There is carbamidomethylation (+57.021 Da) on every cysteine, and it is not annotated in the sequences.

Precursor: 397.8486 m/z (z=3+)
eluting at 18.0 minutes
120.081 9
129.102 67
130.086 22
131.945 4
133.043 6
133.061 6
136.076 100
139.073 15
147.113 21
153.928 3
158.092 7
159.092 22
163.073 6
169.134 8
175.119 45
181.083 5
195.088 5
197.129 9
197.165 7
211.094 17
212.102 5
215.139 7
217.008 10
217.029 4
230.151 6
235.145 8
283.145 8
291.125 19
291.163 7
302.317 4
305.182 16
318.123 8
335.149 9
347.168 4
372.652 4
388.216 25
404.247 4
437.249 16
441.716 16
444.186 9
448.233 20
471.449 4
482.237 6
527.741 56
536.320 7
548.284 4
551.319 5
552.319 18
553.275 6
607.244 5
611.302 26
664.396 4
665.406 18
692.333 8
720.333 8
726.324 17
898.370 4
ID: HGDRDYLCR
Assignment confidence: 0.99
PTMs: only the fixed ones | Chemical formula: C48H74N18O16S | Precursor error: -0.9 ppm | Share of listed intensity explained: 44% | Backbone bonds with an ion: 8 of 8 | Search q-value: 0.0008 | From protein: Mucin-2 (Fcgbpl1, E9PVG8) | Residues: 2260-2268 | Neutral mass: 1190.524 Da | Peptide ends: one end was not made by the enzyme | Order not shown by the fragments: none
Matched peaks: 133.043 Imm-C(cam); 136.076 Imm-Y; 158.092 y1-NH3; 175.119 y1; 195.088 b2; 291.125 b5(2+); 318.123 y2-NH3; 335.149 y2; 372.652 b6(2+); 441.716 y6(2+); 444.186 GDRD internal; 448.233 y3; 527.741 y8(2+); 548.284 RDYL internal; 611.302 y4; 726.324 y5

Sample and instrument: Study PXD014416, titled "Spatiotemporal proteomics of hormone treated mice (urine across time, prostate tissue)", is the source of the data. In terms of species, the sample is from Mus musculus. Recorded for this sample: material: prostate; treatment: untreated; time: 8 weeks. Protease for the digest: trypsin. The fragmentation method was HCD, and the measurements were made on Q Exactive.